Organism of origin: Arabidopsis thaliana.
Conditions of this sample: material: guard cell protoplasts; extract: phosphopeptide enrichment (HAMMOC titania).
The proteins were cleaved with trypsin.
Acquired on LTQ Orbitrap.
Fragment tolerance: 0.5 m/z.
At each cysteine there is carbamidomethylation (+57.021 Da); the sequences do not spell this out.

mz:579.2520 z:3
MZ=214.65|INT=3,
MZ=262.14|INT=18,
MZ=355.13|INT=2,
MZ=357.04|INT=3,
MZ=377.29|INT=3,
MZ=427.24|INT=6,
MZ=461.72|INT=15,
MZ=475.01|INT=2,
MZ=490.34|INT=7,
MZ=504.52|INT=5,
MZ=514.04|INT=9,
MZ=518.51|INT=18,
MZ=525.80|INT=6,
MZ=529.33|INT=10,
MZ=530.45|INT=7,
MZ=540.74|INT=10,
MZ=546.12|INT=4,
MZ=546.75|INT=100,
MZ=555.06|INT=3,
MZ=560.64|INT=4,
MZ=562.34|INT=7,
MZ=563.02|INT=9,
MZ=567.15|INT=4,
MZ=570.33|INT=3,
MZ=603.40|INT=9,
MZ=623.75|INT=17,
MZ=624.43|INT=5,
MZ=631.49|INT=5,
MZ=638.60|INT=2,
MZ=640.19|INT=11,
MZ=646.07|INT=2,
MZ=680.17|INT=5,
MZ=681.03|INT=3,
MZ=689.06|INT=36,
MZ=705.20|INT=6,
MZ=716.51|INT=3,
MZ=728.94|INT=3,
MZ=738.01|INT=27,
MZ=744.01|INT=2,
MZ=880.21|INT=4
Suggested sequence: RRDS[Phospho]EES[Phospho]LLLDSR (secure, 99%)
Elemental formula: C63H112N22O31P2
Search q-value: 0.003
Protein match: Folate-biopterin transporter 1, chloroplastic (At2g32040, Q9SKZ5)
Protein positions: 64-76
Organism: Arabidopsis thaliana
Observed mass: 1734.734 Da
Stretches of unproven order: R1-D3, S4-E6, S12-R13
Matched peaks:
MZ=214.65|INT=3 b3++,
MZ=262.14|INT=18 y2,
MZ=355.13|INT=2 ?,
MZ=357.04|INT=3 ?,
MZ=377.29|INT=3 y3,
MZ=427.24|INT=6 b6++,
MZ=461.72|INT=15 b7-H3PO4++,
MZ=475.01|INT=2 ?,
MZ=490.34|INT=7 y4,
MZ=504.52|INT=5 ?,
MZ=514.04|INT=9 ?,
MZ=518.51|INT=18 b8-H3PO4++,
MZ=525.80|INT=6 ?,
MZ=529.33|INT=10 ?,
MZ=530.45|INT=7 ?,
MZ=540.74|INT=10 ?,
MZ=546.12|INT=4 ?,
MZ=546.75|INT=100 precursor-H3PO4+++,
MZ=555.06|INT=3 ?,
MZ=560.64|INT=4 ?,
MZ=562.34|INT=7 ?,
MZ=563.02|INT=9 ?,
MZ=567.15|INT=4 ?,
MZ=570.33|INT=3 ?,
MZ=603.40|INT=9 y5,
MZ=623.75|INT=17 b9++,
MZ=624.43|INT=5 ?,
MZ=631.49|INT=5 b10-H3PO4++,
MZ=638.60|INT=2 ?,
MZ=640.19|INT=11 ?,
MZ=646.07|INT=2 ?,
MZ=680.17|INT=5 ?,
MZ=681.03|INT=3 ?,
MZ=689.06|INT=36 b11-H3PO4++,
MZ=705.20|INT=6 ?,
MZ=716.51|INT=3 y6,
MZ=728.94|INT=3 ?,
MZ=738.01|INT=27 b11++,
MZ=744.01|INT=2 ?,
MZ=880.21|INT=4 ?